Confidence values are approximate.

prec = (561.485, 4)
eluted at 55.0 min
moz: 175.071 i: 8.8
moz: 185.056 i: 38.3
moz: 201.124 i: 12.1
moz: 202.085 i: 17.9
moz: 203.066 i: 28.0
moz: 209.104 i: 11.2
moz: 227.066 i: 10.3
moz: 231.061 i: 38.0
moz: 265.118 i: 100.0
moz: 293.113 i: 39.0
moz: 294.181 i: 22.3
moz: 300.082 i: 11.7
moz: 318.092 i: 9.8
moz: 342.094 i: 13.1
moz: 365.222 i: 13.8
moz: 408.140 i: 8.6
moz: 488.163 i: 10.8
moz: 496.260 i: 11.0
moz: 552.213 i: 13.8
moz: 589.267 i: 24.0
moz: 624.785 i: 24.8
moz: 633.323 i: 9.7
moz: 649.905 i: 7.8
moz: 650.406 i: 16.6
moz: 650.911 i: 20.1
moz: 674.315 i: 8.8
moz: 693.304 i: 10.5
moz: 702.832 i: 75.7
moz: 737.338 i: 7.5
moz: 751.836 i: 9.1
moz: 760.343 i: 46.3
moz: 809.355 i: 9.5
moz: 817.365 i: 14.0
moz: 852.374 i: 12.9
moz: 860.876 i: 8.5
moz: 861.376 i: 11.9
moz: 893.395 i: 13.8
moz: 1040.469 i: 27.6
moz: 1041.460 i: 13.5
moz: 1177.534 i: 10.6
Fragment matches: y(2) = 294.181, y(3) = 365.222, y(4) = 496.260, y(5) = 633.323, y(7) = 893.395, y(8) = 1040.469, y(9) = 1177.534, y(9)^2 = 589.267, y(10)^2 = 624.785, y(11)^2 = 674.315, y(12)^2 = 702.832, y(13)^2 = 760.343, y(14)^2 = 817.365, y(15)^2 = 860.876, b(2) = 293.113, b(3) = 408.140, y(13)-17^2 = 751.836, y(15)-17^2 = 852.374, a(2) = 265.118, internal DS-28 = 175.071, internal DS-18 = 185.056, internal DS = 203.066, internal AH = 209.104, internal DD = 231.061, internal DDS-18 = 300.082, internal DDS = 318.092, y(15)^2+i = 861.376
Proposed sequence: YEDDSNN[+0.9840]GVAHFMEHMAFK [very strong, 98%]
Theoretical neutral mass: 2241.9096 Da | Matched intensity: 80% | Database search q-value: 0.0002 | From protein: Mitochondrial-processing peptidase subunit beta (PSYICH_LOCUS8300, A0A9P0CSJ0) | Organism: Psylliodes chrysocephalus | Neutral mass: 2241.911 Da | Residues the ladder does not order: Y1-E2, M13-E14, F18-K19

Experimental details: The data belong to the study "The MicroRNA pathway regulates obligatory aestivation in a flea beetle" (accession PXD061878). The sample material stems from Psylliodes chrysocephalus. Experimental condition: material: whole body, adult females (pool of 4). The peptides come from proteins digested with trypsin. The spectra come from Q Exactive, and fragmentation was by HCD.